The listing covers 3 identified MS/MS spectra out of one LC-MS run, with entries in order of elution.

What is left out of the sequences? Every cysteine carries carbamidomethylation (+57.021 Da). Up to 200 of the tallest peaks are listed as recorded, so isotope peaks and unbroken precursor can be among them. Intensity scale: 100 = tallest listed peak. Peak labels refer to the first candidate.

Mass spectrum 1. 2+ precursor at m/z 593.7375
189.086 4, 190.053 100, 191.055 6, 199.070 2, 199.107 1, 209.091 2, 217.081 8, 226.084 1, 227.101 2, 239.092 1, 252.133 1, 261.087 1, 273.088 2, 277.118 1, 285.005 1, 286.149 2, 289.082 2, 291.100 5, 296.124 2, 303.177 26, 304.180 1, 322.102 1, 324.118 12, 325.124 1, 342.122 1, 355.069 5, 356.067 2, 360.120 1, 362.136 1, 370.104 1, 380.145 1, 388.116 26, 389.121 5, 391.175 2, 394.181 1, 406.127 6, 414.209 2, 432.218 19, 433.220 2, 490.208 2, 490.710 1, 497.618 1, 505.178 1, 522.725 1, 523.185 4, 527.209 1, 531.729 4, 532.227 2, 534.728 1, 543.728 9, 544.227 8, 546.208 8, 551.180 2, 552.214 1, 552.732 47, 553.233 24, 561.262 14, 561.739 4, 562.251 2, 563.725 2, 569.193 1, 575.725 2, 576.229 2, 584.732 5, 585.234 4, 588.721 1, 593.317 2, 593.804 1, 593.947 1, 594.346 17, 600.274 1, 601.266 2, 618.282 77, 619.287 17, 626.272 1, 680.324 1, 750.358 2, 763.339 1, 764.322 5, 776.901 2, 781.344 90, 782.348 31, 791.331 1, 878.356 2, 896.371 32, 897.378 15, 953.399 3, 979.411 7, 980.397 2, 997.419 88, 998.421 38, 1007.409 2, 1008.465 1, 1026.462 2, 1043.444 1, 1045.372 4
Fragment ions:
303.177,y2
432.218,y3
561.262,y4
618.282,y5
781.344,y6
391.175,y6^2
896.371,y7
997.419,y8
190.053,b1
291.100,b2
406.127,b3
569.193,b4
286.149,y2-NH3
414.209,y3-H2O
600.274,y5-H2O
763.339,y6-H2O
764.322,y6-NH3
878.356,y7-H2O
979.411,y8-H2O
980.397,y8-NH3
490.208,y8-H2O^2
227.101,b2-CH4SO
273.088,b2-H2O
388.116,b3-H2O
551.180,b4-H2O
561.739,prec-CH4SO^2
584.732,prec-H2O^2
189.086,internal-TD-CO
199.070,internal-TD-H2O
217.081,internal-TD
362.136,internal-TDY-H2O
380.145,internal-TDY
191.055,b1 13C
304.180,y2 13C
389.121,b3-H2O 13C
433.220,y3 13C
490.710,y8-H2O^2 13C
585.234,prec-H2O^2 13C
619.287,y5 13C
782.348,y6 13C
897.378,y7 13C
998.421,y8 13C
Proposed peptide: [+42.0106]-M[+15.9949]TDYGEEQR
Estimated probability: 99%

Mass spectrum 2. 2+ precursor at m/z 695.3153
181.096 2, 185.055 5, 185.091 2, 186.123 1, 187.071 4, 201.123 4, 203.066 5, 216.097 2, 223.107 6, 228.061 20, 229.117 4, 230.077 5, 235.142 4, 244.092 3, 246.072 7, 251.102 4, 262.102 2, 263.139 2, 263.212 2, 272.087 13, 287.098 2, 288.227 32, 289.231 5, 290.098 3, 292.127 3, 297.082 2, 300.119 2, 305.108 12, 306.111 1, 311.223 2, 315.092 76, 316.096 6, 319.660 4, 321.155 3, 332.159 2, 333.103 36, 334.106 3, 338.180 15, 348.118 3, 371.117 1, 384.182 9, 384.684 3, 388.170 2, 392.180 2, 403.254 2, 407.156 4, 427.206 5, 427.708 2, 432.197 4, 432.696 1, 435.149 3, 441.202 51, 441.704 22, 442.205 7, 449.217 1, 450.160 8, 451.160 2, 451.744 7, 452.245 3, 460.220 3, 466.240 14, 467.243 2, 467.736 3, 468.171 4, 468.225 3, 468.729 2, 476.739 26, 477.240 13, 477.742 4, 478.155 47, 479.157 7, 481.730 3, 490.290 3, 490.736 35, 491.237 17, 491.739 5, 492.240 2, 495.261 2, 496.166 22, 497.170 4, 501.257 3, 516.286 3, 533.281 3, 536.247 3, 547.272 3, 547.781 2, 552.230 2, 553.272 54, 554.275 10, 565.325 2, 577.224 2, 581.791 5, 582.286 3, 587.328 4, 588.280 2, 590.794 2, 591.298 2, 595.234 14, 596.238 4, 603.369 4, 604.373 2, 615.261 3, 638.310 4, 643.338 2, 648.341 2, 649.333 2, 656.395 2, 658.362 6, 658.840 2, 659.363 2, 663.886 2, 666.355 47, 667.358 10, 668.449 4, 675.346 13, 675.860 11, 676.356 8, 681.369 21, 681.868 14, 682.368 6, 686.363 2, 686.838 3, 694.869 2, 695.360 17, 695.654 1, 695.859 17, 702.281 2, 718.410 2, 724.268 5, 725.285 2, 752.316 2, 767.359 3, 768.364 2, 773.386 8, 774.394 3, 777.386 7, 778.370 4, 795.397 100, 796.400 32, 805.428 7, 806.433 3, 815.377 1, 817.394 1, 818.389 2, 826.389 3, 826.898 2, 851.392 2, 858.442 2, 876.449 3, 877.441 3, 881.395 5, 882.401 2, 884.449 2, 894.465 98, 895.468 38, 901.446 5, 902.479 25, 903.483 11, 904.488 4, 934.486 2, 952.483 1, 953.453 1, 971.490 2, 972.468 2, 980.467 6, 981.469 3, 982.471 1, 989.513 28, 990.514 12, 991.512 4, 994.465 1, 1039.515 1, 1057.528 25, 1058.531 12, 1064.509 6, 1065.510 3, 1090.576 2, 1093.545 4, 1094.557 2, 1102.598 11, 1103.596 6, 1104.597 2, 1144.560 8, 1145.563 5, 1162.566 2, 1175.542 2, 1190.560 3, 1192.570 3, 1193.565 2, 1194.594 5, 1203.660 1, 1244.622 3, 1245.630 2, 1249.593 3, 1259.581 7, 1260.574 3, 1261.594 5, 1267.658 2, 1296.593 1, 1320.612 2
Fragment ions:
338.180,y2
466.240,y3
553.272,y4
666.355,y5
795.397,y6
894.465,y7
1057.528,y8
1144.560,y9
1259.581,y10
246.072,b2
333.103,b3
496.166,b4
595.234,b5
321.155,y2-NH3
449.217,y3-NH3
536.247,y4-NH3
648.341,y5-H2O
649.333,y5-NH3
777.386,y6-H2O
778.370,y6-NH3
876.449,y7-H2O
877.441,y7-NH3
1039.515,y8-H2O
228.061,b2-H2O
315.092,b3-H2O
478.155,b4-H2O
577.224,b5-H2O
305.108,a3
468.171,a4
185.055,internal-DS-H2O
201.123,internal-LS
203.066,internal-DS
216.097,internal-SQ
223.107,internal-SY-CO
229.117,internal-VE
235.142,internal-YV-CO
251.102,internal-SY
263.139,internal-YV
292.127,internal-QY
392.180,internal-YVE
492.240,internal-LSQY
306.111,a3 13C
316.096,b3-H2O 13C
334.106,b3 13C
467.243,y3 13C
479.157,b4-H2O 13C
497.170,b4 13C
554.275,y4 13C
596.238,b5 13C
667.358,y5 13C
796.400,y6 13C
895.468,y7 13C
1058.531,y8 13C
1145.563,y9 13C
1260.574,y10 13C
Proposed peptide: [+43.0058]-SDSYVELSQYR
Estimated probability: 99%

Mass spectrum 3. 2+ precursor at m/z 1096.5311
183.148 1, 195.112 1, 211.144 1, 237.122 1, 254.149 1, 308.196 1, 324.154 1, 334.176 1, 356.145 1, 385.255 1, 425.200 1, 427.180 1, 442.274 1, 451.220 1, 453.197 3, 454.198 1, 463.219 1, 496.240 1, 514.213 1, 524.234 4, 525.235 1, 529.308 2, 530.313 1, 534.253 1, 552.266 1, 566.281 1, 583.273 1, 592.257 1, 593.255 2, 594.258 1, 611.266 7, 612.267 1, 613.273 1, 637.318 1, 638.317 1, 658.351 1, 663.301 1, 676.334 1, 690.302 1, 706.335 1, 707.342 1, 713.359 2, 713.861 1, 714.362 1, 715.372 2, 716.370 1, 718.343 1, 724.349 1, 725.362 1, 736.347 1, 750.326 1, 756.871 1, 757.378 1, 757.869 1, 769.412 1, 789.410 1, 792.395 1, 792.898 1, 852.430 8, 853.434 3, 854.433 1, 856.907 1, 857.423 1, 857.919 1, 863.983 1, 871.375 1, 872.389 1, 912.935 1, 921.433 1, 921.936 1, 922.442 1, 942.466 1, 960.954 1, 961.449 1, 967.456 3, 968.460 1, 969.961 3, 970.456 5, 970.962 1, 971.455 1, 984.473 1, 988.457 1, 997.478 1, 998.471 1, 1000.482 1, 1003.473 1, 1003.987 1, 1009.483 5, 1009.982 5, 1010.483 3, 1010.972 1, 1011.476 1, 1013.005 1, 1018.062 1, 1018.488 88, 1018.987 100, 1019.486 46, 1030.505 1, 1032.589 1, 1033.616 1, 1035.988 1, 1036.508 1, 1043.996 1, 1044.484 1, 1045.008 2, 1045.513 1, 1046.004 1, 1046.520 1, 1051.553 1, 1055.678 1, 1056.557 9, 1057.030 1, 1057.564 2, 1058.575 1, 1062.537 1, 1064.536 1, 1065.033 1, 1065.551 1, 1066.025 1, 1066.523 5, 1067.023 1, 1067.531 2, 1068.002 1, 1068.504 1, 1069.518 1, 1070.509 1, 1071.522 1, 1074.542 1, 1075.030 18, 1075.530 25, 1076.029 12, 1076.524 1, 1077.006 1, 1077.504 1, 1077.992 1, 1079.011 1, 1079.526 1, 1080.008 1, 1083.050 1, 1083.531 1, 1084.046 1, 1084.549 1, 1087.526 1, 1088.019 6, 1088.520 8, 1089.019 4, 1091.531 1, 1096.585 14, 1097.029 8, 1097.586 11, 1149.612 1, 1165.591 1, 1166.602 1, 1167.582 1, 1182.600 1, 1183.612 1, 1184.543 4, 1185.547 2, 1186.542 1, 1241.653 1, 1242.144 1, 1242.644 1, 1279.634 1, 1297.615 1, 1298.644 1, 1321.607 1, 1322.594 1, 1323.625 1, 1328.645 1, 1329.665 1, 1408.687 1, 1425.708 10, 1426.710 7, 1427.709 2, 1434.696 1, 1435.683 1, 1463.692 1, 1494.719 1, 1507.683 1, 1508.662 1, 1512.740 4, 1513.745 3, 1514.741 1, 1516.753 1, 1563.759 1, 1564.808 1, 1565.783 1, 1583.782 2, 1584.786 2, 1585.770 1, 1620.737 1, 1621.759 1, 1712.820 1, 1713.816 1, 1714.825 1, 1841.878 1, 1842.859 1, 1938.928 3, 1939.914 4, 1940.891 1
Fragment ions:
385.255,y3
442.274,y4
529.308,y5
658.351,y6
715.372,y7
852.430,y8
967.456,y9
1066.523,y10
1165.591,y11
1328.645,y12
1425.708,y13
713.359,y13^2
1512.740,y14
756.871,y14^2
1583.782,y15
792.395,y15^2
1712.820,y16
856.907,y16^2
921.433,y17^2
1938.928,y18
969.961,y18^2
1018.488,y19^2
254.149,b2
1009.483,b19^2
1408.687,y13-NH3
1494.719,y14-H2O
960.954,y18-H2O^2
1087.526,prec-H2O^2
1088.019,prec-NH3^2
183.148,internal-PL-CO
195.112,internal-PP
211.144,internal-PL
324.154,internal-PPE
356.145,internal-PEE
427.180,internal-PEEA
453.197,internal-PPEE
514.213,internal-PEEAS
524.234,internal-PPEEA
611.266,internal-PPEEAS
454.198,internal-PPEE 13C
525.235,internal-PPEEA 13C
530.313,y5 13C
612.267,internal-PPEEAS 13C
613.273,internal-PPEEAS 13C2
713.861,y13^2 13C
714.362,y13^2 13C2
716.370,y7 13C
757.378,y14^2 13C
792.898,y15^2 13C
853.434,y8 13C
854.433,y8 13C2
921.936,y17^2 13C
922.442,y17^2 13C2
961.449,y18-H2O^2 13C
968.460,y9 13C
970.456,y18^2 13C
970.962,y18^2 13C2
971.455,y18^2 13C3
1009.982,b19^2 13C
1010.483,b19^2 13C2
1018.987,y19^2 13C
1019.486,y19^2 13C2
1067.531,y10 13C
1088.520,prec-NH3^2 13C
1089.019,prec-NH3^2 13C2
1166.602,y11 13C
1426.710,y13 13C
1427.709,y13 13C2
1513.745,y14 13C
1514.741,y14 13C2
1584.786,y15 13C
1713.816,y16 13C
1714.825,y16 13C2
Proposed peptide: [+43.0058]-LPPEEASPYVVDHGESGPLR
Estimated probability: 99%

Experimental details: The sample derives from Homo sapiens. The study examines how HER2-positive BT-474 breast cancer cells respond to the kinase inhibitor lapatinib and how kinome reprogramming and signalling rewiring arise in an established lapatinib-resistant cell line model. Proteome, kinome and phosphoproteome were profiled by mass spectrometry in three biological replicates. Sample conditions: strain: BT-474; material: cultured breast cancer cells; extract: full proteome, hydrophilic strong anion exchange fractionation; fraction: 18. The digest was prepared with trypsin. Acquired with HCD fragmentation.